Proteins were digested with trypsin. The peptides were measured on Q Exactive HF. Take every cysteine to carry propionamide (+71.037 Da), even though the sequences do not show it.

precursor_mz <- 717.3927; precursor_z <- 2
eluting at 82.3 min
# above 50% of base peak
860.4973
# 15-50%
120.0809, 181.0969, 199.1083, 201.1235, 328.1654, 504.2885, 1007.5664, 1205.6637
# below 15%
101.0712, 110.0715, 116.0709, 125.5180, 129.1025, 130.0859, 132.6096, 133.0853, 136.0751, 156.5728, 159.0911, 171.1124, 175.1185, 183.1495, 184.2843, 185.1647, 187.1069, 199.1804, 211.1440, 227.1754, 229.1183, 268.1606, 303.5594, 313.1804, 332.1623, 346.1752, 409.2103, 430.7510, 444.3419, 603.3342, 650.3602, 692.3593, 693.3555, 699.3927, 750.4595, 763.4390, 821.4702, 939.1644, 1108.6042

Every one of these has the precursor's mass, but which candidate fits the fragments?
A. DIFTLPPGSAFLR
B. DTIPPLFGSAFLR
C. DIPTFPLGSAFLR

Choice C, DIPTFPLGSAFLR. The number of matched b and y ions is 5 for A, 4 for B and 11 for C.

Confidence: very strong
Labelled peaks: imm. F = 120.08, internal-LG = 171.11, y1 = 175.12, internal-PT-H2O = 181.10, internal-IP-CO = 183.15, internal-PT = 199.11, a2 = 201.12, internal-IP = 211.14, b2 = 229.12, internal-PTF-H2O = 328.17, internal-PTF = 346.18, b4-H2O = 409.21, y8 2+ = 430.75, y9 2+ = 504.29, y11 2+ = 603.33, y6 = 650.36, y7 = 763.44, y8 = 860.50, y9 = 1007.57, y10 = 1108.60, y11 = 1205.66